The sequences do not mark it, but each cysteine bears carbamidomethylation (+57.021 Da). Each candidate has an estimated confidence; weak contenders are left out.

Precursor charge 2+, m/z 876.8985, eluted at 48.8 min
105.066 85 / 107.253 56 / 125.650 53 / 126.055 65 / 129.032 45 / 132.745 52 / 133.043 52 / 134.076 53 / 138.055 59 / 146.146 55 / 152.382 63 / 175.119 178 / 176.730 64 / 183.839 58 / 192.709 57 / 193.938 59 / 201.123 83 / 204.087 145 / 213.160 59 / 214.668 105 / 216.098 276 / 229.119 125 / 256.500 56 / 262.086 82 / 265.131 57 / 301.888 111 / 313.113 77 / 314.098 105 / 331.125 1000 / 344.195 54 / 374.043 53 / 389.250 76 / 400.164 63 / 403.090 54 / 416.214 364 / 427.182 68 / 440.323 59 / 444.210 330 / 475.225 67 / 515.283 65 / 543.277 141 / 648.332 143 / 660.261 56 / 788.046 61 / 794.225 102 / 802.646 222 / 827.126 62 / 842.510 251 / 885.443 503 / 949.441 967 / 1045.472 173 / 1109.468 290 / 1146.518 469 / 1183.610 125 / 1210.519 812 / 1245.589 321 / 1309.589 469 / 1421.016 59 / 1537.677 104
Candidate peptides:
1. SQDIVTCPGM(ox)GSDLTR, very strong
Mods: oxidation on M10
Molecular formula: C69H117N21O28S2
Error: +0.3 ppm
Matched intensity: 74%
Backbone bonds with an ion: 9 of 15
Source protein: Collagen alpha-4(VI) chain (Col6a4, A0A2B4RH85)
Residues the ladder does not order: S1-Q2, P8-M10, G11-D13, L14-T15
Peak annotations: 331.125 = b3, 949.441 = y9, 1210.519 = y11, 885.443 = y9-64, 1309.589 = y12, 1146.518 = y11-64, 416.214 = a4, 444.210 = b4, 1245.589 = y12-64, 1109.468 = y10, 216.098 = b2, 175.119 = y1, 1045.472 = y10-64, 648.332 = y6, 543.277 = b5, 229.119 = int(DI), 314.098 = b3-17, 201.123 = int(VT), 262.086 = int(TC), 313.113 = b3-18, 389.250 = y3, 427.182 = b4-17, 475.225 = y9^2, 515.283 = a5, 213.160 = int(IV), 133.043 = C(cam) immonium

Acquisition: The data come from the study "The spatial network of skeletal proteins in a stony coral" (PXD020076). Source species: Stylophora pistillata. Conditions of this sample: material: skeleton (cleaned skeletal powder); treatment: BS3 cross-linking; extract: EDTA-insoluble skeletal organic matrix. Digest: trypsin. Spectrometer: Q Exactive HF.